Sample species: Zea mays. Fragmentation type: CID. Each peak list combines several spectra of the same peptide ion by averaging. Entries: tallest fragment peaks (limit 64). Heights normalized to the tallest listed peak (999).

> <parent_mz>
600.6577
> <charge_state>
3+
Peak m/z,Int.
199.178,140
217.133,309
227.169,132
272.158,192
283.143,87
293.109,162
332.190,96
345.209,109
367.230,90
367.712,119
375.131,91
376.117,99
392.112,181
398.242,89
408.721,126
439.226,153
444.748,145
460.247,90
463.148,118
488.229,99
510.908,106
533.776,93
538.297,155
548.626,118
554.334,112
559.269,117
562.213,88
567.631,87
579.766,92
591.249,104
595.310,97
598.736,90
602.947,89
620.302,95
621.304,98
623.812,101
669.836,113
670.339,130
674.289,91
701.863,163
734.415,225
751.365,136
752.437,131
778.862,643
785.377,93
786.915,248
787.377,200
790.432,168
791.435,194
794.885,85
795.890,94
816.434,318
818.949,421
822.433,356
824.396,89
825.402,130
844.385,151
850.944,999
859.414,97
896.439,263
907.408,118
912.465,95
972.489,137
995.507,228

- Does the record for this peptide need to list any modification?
  Yes, this peptide carries oxidation on M9.

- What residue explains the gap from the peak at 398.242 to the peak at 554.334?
  A residue mass of 156.101, that of arginine (R), matches the observed gap of 156.092.

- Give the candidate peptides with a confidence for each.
  VGAGIRPGM[+15.9949]GPGPVVTYR
Confidence: confident, 99%

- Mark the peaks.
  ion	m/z
y6^2	367.712
b5	398.242
y3	439.226
y8^2	444.748
b12^2	533.776
y4	538.297
y16^3	548.626
b6	554.334
y17^3	567.631
y12^2	623.812
y13^2	701.863
y6	734.415
y15^2	786.915
y16-CH4SO^2	790.432
y7	791.435
y17-CH4SO^2	818.949
y16^2	822.433
y17^2	850.944
b10	912.465